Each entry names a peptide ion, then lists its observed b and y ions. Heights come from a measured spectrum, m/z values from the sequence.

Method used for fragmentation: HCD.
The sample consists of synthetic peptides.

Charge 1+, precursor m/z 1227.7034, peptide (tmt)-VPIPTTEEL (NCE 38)
  132.102	2 [y1]
  261.145	3 [y2]
  329.239	100 [b1]
  390.187	1 [y3]
  426.291	35 [b2]
  491.235	2 [y4]
  539.375	29 [b3]
  689.335	14 [y6]
  737.476	1 [b5]

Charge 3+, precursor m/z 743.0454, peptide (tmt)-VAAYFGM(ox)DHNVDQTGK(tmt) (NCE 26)
  433.297	33 [y2]
  534.345	33 [y3]
  564.304	33 [y8^2]
  619.297	33 [b9^2]
  662.403	50 [y4]
  676.319	83 [b10^2]
  725.853	67 [b11^2]
  777.430	100 [y5]
  783.366	67 [b12^2]
  847.396	17 [b13^2]
  876.499	33 [y6]
  990.542	33 [y7]

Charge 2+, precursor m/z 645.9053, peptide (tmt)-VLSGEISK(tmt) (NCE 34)
  329.239	100 [b1]
  376.276	30 [y1]
  442.323	45 [b2]
  463.308	41 [y2]
  529.355	22 [b3]
  576.392	24 [y3]
  586.376	7 [b4]
  705.434	5 [y4]
  715.419	28 [b5]
  762.456	18 [y5]
  828.503	12 [b6]
  849.488	30 [y6]
  915.535	6 [b7]
  962.572	39 [y7]

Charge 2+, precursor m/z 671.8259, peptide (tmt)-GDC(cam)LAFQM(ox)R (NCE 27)
  175.119	47 [y1]
  287.192	9 [b1]
  322.154	3 [y2]
  402.219	100 [b2]
  450.213	4 [y3]
  562.249	14 [b3]
  668.318	12 [y5]
  675.333	28 [b4]
  746.370	74 [b5]
  781.403	5 [y6]
  893.439	47 [b6]
  941.433	52 [y7]
  1021.497	39 [b7]
  1056.460	5 [y8]
  1168.533	14 [b8]